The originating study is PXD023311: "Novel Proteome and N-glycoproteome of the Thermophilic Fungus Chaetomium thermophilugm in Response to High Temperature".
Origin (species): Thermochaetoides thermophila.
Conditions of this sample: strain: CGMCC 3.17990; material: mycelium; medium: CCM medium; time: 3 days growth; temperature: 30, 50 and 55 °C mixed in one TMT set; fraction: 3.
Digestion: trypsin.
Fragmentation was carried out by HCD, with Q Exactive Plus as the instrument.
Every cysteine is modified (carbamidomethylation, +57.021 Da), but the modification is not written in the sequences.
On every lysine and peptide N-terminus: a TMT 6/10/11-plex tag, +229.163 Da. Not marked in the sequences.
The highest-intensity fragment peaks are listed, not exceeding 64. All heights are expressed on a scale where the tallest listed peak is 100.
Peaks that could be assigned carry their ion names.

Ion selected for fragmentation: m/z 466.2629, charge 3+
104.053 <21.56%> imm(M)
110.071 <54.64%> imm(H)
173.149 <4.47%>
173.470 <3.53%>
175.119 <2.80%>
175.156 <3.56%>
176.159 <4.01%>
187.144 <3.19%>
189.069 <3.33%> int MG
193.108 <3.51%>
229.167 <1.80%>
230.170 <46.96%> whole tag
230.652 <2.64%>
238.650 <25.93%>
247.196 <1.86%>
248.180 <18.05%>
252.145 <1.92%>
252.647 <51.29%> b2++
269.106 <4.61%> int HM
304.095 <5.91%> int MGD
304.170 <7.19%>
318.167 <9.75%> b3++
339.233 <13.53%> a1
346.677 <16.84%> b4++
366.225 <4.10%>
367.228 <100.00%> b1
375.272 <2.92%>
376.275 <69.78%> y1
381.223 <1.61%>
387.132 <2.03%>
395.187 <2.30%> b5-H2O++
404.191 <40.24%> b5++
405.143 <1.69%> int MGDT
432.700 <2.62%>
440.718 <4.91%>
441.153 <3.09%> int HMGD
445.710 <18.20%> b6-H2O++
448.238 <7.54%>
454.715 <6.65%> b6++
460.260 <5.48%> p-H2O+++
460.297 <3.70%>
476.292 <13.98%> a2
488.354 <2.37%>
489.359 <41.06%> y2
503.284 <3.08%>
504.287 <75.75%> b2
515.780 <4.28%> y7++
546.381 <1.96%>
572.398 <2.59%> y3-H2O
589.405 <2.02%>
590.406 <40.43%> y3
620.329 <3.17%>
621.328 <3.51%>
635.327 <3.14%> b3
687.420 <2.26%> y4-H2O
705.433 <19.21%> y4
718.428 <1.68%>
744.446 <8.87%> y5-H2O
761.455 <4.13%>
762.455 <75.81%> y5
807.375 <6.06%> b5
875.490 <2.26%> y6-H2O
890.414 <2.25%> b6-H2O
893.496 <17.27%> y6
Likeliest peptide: HHMGDTLK
How sure: 99%
Other possibilities: nothing close
Mods: only the fixed ones | Explained intensity: 85% | Bonds covered: 7 of 7 | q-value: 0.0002 | Protein match: Putative mRNA transport regulator (Mtr10) protein (CTHT_0038270, G0S8J1) | Position in protein: 406-413 | Stretches of unproven order: none